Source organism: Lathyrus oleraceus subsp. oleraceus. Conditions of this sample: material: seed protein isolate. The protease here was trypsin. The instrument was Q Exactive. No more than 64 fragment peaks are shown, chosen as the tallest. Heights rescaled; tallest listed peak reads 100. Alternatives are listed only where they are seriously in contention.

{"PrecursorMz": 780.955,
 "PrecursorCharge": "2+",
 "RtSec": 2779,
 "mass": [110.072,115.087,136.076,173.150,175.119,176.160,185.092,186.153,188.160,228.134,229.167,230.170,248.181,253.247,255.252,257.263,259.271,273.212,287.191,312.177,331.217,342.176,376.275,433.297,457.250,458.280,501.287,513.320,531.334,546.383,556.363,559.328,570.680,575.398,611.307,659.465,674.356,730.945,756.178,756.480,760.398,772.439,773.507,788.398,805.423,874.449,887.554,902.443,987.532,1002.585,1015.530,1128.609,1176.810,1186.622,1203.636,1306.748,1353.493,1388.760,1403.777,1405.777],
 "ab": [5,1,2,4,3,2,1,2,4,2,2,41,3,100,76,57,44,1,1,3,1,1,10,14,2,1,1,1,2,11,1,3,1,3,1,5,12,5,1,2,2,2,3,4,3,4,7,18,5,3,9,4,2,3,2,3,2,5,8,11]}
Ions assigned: y1+ +K(+229.16) (376.275); y2+ +G (433.297); y3+ +L (546.383); y4+ +L (659.465); y5+ +N (773.507); y6+ +N (887.554); y7+ +D (1002.585); b1+ +(+229.16)-T (331.217); b2+ +K(+100.02) (559.328); b3+ +D (674.356); b4+ +N (788.398); b5+ +N (902.443); b6+ +L (1015.530); b7+ +L (1128.609); y5-NH3+ (756.480); a2+ (531.334); a4+ (760.398); a5+ (874.449); a6+ (987.532); p-NH3++ (772.439); internal-NNL (342.176); intact tag (230.170)
Rank 1: (+229.16)-TK(+100.02)DNNLLGK(+229.16)
Confidence: very likely
Share of listed intensity explained: 30%; Bond coverage: 8 of 8; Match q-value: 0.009; Neutral mass: 1559.895 Da